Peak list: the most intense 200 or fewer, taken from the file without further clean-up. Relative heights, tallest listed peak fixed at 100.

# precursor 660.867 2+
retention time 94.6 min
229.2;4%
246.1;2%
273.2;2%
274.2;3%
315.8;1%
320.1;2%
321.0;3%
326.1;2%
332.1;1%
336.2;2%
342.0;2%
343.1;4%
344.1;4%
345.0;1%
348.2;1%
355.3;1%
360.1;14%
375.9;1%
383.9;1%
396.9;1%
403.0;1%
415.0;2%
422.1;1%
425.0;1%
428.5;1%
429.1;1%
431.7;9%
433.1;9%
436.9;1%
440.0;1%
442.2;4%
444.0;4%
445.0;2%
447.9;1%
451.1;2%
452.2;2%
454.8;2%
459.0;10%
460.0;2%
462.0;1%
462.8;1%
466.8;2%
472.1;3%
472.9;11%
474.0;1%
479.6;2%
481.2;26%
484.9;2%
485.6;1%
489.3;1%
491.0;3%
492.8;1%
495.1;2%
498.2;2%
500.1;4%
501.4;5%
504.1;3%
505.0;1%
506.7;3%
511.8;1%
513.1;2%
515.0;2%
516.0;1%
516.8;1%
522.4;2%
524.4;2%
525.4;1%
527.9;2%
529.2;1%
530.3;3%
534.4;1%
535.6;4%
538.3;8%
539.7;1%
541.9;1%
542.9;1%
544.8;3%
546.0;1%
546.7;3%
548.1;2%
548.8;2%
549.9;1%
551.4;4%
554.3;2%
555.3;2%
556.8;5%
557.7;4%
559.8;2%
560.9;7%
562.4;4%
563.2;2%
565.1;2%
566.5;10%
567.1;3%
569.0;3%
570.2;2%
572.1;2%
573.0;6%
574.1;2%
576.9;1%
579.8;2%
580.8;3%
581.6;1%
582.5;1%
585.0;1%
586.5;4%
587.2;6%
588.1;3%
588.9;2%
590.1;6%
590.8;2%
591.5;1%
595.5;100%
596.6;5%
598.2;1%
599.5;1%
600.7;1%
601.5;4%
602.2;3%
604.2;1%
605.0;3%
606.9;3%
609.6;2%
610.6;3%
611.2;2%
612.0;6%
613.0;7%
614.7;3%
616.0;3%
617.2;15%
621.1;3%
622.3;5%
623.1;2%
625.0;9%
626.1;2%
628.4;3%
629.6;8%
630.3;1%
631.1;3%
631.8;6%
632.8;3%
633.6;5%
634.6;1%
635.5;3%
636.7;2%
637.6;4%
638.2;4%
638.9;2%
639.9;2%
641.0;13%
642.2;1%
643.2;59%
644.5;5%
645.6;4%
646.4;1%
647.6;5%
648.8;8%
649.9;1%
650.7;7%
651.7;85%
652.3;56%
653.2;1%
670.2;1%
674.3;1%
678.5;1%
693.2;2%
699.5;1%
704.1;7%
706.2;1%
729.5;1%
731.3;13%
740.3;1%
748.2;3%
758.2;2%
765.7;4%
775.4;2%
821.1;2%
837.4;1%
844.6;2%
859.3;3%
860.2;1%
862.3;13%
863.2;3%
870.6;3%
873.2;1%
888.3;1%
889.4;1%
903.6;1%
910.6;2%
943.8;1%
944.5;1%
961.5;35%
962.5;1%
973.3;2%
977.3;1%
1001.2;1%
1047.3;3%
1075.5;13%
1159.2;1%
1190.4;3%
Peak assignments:
360.1,y(3)
459.0,y(4)
590.1,y(5)
704.1,y(6)
433.1,b(1)
617.2,b(3)
731.3,b(4)
862.3,b(5)
961.5,b(6)
1075.5,b(7)
758.2,y(7)-NH3
651.7,precursor-H2O 2+
460.0,y(4) isotope
863.2,b(5) isotope
962.5,b(6) isotope
First choice: (tmtpro)-QLANMVNNL (confident)
Elemental formula: C50[13C]7H98N14[15N]2O17S | Explained intensity: 24% | Termini: one end was not made by the enzyme | Residues whose order the peaks leave open: L2-A3, N8-L9

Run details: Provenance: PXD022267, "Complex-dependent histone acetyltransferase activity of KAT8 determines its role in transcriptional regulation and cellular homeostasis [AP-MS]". The sample material stems from Homo sapiens. Sample details: strain: THP-1; material: cells, anti-FLAG immunoprecipitate; treatment: anti-FLAG pull-down; mixed bait: parental, FLAG-KANSL2, FLAG-KANSL3, FLAG-KAT8. Digested with trypsin. The instrument was Orbitrap Fusion Lumos, and the fragmentation method was CID. Low-resolution MS/MS; allow 0.5 m/z on fragment masses.